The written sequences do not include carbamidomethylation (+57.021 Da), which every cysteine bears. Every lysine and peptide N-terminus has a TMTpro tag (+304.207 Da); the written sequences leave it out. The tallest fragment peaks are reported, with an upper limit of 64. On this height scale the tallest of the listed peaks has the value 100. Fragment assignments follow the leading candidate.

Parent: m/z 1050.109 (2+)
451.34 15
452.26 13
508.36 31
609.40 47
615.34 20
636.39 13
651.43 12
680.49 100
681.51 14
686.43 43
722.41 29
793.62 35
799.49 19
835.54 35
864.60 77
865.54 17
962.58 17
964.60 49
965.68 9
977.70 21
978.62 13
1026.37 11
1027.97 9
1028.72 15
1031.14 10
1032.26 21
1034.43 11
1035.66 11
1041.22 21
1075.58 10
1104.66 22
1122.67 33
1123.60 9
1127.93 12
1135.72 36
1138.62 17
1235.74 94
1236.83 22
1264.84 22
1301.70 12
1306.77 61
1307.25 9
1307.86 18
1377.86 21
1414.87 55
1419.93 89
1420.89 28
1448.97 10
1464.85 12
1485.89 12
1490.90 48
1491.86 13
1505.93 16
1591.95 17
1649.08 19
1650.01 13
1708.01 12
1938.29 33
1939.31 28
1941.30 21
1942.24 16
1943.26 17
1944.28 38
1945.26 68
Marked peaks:
451.34,y1+ +K
508.36,y2+ +G
609.40,y3+ +T
680.49,y4+ +A
793.62,y5+ +I
864.60,y6+ +A
977.70,y7+ +I
1135.72,y9+ +SA
1264.84,y10+ +E
1377.86,y11+ +L
1448.97,y12+ +A
1505.93,y13+ +G
1708.01,y15+ +TT
651.43,b4+
722.41,b5+ +A
835.54,b6+ +L
964.60,b7+ +E
1122.67,b9+ +SA
1235.74,b10+ +I
1306.77,b11+ +A
1419.93,b12+ +I
1490.90,b13+ +A
1591.95,b14+ +T
1649.08,b15+ +G
1104.66,b9-H2O+
1041.22,precursor-H2O++
681.51,y4+ iso1
865.54,y6+ iso1
965.68,b7+ iso1
978.62,y7+ iso1
1123.60,b9+ iso1
1236.83,b10+ iso1
1420.89,b12+ iso1
1491.86,b13+ iso1
1650.01,b15+ iso1
Matches:
1. STTGALESAIAIATGK - confident, 99%
Chemical formula: C79[13C]14H161N19[15N]4O30
Calculated monoisotopic mass: 2098.2131 Da
Share of listed intensity explained: 65%
Specificity: one end was not made by the enzyme
Stretches of unproven order: S8-A9

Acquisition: The specimen is from Macaca mulatta. Adult male rhesus macaques consumed daily THC edibles with stepwise dose increases, then stopped THC; each animal served as its own control. Seminal fluid was sampled before THC, at moderate and heavy THC doses, and after discontinuation, and compared by TMT quantitative proteomics. Sample details: run type: fraction series; material: seminal fluid; mixed conditions: pre-THC, moderate THC, heavy THC and post-discontinuation samples plus pooled reference. Enzyme used for proteolysis: trypsin. MS used: Orbitrap Fusion. The fragment scans are low resolution (about ±0.5 m/z).